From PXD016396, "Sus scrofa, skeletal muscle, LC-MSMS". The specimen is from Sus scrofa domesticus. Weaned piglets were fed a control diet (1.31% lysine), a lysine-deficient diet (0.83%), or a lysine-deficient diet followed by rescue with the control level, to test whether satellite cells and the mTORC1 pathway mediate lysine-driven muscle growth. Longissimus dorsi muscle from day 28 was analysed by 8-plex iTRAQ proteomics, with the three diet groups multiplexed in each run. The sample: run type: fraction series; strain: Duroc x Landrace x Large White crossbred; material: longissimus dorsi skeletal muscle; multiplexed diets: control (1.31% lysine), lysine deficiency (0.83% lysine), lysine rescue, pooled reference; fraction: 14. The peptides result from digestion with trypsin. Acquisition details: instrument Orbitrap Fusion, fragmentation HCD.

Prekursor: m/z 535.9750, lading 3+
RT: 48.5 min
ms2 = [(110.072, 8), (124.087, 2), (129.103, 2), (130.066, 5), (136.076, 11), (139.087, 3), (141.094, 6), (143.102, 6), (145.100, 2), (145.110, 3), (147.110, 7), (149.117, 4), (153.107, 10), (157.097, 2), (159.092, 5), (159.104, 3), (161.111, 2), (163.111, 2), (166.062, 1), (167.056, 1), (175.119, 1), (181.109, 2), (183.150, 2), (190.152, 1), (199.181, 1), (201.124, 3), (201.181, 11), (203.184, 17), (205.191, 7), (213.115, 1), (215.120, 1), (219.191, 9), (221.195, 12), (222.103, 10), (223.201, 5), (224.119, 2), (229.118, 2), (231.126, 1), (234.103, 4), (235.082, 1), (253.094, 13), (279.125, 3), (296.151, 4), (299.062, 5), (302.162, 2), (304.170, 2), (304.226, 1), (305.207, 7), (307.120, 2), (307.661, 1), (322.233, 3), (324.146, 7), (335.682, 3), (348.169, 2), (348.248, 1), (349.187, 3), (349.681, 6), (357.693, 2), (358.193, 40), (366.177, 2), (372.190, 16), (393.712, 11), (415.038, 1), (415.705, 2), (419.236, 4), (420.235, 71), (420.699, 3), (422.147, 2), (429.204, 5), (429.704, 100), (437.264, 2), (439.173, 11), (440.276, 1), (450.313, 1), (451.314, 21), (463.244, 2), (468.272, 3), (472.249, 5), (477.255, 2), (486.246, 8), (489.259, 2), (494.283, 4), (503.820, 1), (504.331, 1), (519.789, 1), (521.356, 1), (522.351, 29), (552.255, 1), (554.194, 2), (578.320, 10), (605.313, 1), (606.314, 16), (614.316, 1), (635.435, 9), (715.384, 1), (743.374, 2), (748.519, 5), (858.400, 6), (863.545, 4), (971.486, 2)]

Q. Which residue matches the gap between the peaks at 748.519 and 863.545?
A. A gap of 115.026 fits aspartate (D), residue mass 115.027.

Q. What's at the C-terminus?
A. Lysine (K).

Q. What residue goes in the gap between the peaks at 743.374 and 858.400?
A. It works out to 115.026, which fits aspartate (D) (residue mass 115.027).

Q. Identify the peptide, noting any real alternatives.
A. [+304.2054]-DWHDLIAK[+304.2054]
Conf.: very strong, 99%

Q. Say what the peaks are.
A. 451.314 y(1) | 522.351 y(2) | 635.435 y(3) | 748.519 y(4) | 863.545 y(5) | 420.235 b(1) | 606.314 b(2) | 743.374 b(3) | 372.190 b(3) 2+ | 858.400 b(4) | 429.704 b(4) 2+ | 971.486 b(5) | 486.246 b(5) 2+ | 420.699 b(4)-H2O 2+ | 578.320 a(2) | 715.384 a(3) | 229.118 int. DL | 253.094 int. HD | 296.151 int. WH-CO | 324.146 int. WH | 366.177 int. HDL | 439.173 int. WHD | 552.255 int. WHDL | 110.072 immonium H | 159.092 immonium W

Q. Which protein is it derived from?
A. Nebulin isoform 3 (A0A481BBQ7), residues 1270 to 1277; it is shared, with other genes numbering 42.

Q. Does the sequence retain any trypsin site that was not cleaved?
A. It has none.

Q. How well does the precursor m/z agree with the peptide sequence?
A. We calculate m/z 535.9785, so the error is -6.5 ppm.

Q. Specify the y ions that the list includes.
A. y1, y2, y3, y4 and y5.